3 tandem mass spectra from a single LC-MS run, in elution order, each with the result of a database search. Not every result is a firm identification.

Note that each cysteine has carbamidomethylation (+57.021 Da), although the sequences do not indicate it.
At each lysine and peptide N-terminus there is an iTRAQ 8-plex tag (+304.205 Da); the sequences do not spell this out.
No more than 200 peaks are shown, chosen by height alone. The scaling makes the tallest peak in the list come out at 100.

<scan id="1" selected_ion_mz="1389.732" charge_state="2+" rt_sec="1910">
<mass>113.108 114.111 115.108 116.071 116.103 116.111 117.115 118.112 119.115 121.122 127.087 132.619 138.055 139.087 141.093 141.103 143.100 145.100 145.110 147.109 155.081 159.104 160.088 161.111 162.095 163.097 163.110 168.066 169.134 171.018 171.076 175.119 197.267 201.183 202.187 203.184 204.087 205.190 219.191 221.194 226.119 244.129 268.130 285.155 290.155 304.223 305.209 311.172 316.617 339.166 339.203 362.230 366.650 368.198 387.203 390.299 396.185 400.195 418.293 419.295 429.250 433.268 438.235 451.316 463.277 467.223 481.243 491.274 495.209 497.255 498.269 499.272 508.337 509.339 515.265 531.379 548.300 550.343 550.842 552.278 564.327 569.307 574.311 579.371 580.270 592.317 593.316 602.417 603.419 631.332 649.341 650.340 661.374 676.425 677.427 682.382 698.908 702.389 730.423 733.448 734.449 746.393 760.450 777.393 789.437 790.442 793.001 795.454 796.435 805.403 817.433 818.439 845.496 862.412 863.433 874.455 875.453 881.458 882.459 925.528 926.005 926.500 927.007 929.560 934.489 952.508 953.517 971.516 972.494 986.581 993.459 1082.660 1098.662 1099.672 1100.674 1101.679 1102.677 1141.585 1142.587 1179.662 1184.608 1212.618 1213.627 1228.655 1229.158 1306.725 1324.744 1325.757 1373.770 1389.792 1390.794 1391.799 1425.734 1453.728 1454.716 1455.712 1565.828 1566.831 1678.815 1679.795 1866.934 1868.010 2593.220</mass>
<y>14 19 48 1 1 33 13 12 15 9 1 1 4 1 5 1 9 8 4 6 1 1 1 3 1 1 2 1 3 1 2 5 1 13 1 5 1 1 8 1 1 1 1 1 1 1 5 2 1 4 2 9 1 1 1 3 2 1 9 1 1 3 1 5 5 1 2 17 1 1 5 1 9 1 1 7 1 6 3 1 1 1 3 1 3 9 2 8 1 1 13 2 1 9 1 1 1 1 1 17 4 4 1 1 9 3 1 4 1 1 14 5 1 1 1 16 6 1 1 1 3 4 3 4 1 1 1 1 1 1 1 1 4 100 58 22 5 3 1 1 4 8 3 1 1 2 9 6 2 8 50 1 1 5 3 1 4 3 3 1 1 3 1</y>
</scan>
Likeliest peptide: GETGPAGRPGEVGPPGPPGPAGEK isolated at M+2, 0.55 / other, 0.45
Assigned peaks:
  113.108 reporter
  114.111 reporter
  115.108 reporter
  116.103 reporter
  116.111 reporter
  117.115 reporter
  118.112 reporter
  119.115 reporter
  121.122 reporter
  226.119 int. GPA
  305.209 tag ion
  362.230 b1
  368.198 int. GRPG
  451.316 y1
  463.277 a2
  491.274 b2
  564.327 a3
  574.311 b3-H2O
  592.317 b3
  593.316 b3 isotope
  631.332 b4-H2O
  649.341 b4
  650.340 b4 isotope
  746.393 b5
  789.437 a6
  790.442 a6 isotope
  817.433 b6
  818.439 b6 isotope
  874.455 b7
  875.453 b7 isotope
  971.516 y18-H2O++
  1184.608 b10

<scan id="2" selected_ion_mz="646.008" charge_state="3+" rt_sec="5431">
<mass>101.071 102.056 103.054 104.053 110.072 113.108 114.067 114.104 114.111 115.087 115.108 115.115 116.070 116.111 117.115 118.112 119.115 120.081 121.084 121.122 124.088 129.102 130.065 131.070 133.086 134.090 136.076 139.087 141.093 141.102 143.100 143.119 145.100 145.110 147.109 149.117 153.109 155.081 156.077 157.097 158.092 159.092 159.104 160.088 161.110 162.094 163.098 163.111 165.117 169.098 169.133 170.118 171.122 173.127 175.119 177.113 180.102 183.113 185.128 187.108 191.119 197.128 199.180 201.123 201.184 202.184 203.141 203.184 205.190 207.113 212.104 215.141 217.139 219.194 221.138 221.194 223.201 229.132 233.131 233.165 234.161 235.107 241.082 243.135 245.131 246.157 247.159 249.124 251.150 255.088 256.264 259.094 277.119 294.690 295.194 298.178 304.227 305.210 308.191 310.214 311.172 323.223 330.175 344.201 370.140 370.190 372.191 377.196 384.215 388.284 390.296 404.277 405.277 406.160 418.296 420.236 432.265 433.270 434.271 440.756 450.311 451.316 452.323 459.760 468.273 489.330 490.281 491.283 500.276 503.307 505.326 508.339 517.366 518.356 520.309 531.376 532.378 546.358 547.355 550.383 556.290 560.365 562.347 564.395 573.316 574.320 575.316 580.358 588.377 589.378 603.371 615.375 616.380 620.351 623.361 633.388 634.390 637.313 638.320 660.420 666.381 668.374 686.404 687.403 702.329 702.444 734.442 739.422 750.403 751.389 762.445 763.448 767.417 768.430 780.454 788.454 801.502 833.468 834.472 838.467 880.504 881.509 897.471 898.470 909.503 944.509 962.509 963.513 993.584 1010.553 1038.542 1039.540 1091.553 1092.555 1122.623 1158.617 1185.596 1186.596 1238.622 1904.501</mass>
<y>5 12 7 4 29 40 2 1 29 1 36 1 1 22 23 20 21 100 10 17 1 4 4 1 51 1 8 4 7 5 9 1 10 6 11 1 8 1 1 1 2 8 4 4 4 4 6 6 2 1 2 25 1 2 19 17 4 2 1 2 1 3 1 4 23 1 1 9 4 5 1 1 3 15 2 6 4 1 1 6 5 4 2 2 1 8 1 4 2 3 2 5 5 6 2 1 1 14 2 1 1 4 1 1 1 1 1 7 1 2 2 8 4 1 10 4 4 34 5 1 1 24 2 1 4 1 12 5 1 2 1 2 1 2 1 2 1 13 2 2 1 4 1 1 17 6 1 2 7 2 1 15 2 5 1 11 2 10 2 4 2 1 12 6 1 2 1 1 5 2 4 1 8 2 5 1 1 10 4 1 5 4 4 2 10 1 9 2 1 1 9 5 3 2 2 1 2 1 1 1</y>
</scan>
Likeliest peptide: QLSFEEFIM[+15.9949]LMAR isolated at M+1, 0.99
Mods: oxidation on M9
Assigned peaks:
  101.071 Imm-Q
  102.056 Imm-E
  104.053 Imm-M
  113.108 reporter
  114.104 reporter
  114.111 reporter
  115.108 reporter
  115.115 reporter
  116.111 reporter
  117.115 reporter
  118.112 reporter
  119.115 reporter
  121.122 reporter
  158.092 y1-NH3
  175.119 y1
  229.132 y2-NH3
  246.157 y2
  247.159 y2 isotope
  377.196 y3
  406.160 int. FEE
  433.270 b1
  434.271 b1 isotope
  490.281 y4
  491.283 y4 isotope
  518.356 a2
  546.358 b2
  573.316 y5-CH4SO
  574.320 y5-CH4SO isotope
  615.375 b3-H2O
  616.380 b3-H2O isotope
  633.388 b3
  634.390 b3 isotope
  637.313 y5
  638.320 y5 isotope
  686.404 y6-CH4SO
  687.403 y6-CH4SO isotope
  750.403 y6
  762.445 b4-H2O
  763.448 b4-H2O isotope
  780.454 b4
  833.468 y7-CH4SO
  834.472 y7-CH4SO isotope
  881.509 a5
  897.471 y7
  898.470 y7 isotope
  909.503 b5
  962.509 y8-CH4SO
  963.513 y8-CH4SO isotope
  1010.553 a6
  1038.542 b6
  1039.540 b6 isotope
  1091.553 y9-CH4SO
  1092.555 y9-CH4SO isotope
  1185.596 b7
  1186.596 b7 isotope
  1238.622 y10-CH4SO

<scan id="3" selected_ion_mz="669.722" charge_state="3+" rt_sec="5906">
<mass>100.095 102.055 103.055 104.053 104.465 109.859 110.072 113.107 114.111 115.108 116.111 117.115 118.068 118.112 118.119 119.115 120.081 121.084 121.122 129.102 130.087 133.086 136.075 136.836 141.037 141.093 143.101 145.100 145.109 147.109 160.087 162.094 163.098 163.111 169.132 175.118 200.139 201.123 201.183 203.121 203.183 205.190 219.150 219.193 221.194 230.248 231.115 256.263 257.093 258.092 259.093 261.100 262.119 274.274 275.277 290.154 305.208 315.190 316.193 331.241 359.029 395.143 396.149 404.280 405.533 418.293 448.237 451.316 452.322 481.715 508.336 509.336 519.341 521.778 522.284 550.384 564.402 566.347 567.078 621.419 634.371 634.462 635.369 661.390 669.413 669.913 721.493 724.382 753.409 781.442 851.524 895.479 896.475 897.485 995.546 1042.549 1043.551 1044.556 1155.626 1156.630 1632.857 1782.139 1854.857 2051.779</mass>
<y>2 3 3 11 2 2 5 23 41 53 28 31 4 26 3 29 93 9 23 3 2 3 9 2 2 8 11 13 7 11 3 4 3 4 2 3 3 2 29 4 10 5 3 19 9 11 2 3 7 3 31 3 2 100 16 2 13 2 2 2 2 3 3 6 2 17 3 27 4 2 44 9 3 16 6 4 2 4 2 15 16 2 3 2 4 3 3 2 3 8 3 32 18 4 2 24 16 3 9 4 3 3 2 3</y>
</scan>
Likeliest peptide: LTDFNFLMVLGK isolated at M+1, 0.99
Mods: only the fixed ones
Assigned peaks:
  104.053 Imm-M
  113.107 reporter
  114.111 reporter
  115.108 reporter
  116.111 reporter
  117.115 reporter
  118.112 reporter
  118.119 reporter
  119.115 reporter
  121.122 reporter
  305.208 tag ion
  418.293 b1
  451.316 y1
  452.322 y1 isotope
  508.336 y2
  509.336 y2 isotope
  519.341 b2
  621.419 y3
  634.371 b3
  635.369 b3 isotope
  781.442 b4
  851.524 y5
  895.479 b5
  896.475 b5 isotope
  897.485 b5 2nd isotope
  1042.549 b6
  1043.551 b6 isotope
  1044.556 b6 2nd isotope
  1155.626 b7
  1156.630 b7 isotope

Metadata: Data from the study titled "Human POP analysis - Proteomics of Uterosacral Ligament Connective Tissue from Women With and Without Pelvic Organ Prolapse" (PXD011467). The sample under study is from Homo sapiens. Sample details: material: uterosacral ligament connective tissue. The enzyme used for digestion was trypsin. Acquired on Q Exactive.